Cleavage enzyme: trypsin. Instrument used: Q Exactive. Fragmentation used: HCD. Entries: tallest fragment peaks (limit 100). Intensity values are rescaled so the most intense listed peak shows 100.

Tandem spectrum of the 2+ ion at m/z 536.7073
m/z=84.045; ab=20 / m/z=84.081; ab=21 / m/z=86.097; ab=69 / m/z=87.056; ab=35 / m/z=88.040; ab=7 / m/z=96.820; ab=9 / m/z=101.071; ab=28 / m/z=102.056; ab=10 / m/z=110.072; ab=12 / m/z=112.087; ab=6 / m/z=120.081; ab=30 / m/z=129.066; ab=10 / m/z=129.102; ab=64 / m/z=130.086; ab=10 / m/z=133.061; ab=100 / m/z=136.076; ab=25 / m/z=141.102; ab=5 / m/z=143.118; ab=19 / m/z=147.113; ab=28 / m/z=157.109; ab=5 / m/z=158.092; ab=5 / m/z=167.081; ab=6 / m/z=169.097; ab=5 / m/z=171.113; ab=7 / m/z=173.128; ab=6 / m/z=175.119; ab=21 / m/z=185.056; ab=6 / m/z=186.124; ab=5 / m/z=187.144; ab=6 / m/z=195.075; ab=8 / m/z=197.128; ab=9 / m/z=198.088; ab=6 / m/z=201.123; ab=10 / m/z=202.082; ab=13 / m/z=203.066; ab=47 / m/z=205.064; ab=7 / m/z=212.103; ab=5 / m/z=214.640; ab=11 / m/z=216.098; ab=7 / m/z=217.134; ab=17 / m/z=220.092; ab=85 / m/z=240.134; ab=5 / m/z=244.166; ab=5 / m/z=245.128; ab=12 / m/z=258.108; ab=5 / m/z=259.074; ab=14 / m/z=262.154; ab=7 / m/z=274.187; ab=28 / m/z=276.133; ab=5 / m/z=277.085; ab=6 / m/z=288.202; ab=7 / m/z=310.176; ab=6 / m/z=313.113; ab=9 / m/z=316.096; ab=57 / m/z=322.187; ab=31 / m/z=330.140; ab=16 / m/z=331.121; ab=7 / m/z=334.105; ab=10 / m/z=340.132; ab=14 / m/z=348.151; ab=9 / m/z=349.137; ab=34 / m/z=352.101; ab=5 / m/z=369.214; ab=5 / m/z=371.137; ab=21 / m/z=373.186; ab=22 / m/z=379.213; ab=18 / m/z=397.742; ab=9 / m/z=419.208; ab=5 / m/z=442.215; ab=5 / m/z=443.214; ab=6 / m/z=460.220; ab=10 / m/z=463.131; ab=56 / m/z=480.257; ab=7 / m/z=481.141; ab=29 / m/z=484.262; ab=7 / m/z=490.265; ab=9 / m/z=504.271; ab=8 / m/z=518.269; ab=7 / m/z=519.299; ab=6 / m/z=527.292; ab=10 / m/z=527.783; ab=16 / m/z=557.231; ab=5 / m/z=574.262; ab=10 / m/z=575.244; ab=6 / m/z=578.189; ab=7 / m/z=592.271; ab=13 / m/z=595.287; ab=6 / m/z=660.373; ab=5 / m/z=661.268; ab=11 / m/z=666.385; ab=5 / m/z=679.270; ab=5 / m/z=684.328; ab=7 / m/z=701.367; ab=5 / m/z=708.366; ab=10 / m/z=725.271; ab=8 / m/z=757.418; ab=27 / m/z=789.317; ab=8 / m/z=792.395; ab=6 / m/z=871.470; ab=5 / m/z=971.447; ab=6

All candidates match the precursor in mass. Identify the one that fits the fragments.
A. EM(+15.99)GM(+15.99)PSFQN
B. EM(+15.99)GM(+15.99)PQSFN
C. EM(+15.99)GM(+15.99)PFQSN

C: EM(+15.99)GM(+15.99)PFQSN. Matched fragment ions of the b and y series: 6 for A, 6 for B and 8 for C.

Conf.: 99%
Fragment matches: 133.061 = y1; 220.092 = y2; 348.151 = y3; 592.271 = y5; 277.085 = b2; 334.105 = b3; 481.141 = b4; 578.189 = b5; 202.082 = y2-H2O; 203.066 = y2-NH3; 330.140 = y3-H2O; 331.121 = y3-NH3; 574.262 = y5-H2O; 575.244 = y5-NH3; 259.074 = b2-H2O; 316.096 = b3-H2O; 463.131 = b4-H2O; 661.268 = b6-CH4SO; 789.317 = b7-CH4SO; 102.056 = a1; 352.101 = internal M(+15.99)GM(+15.99); 373.186 = internal PFQ; 460.220 = internal PFQS; 84.045 = imm. E-H2O; 87.056 = imm. N; 101.071 = imm. Q; 120.081 = imm. F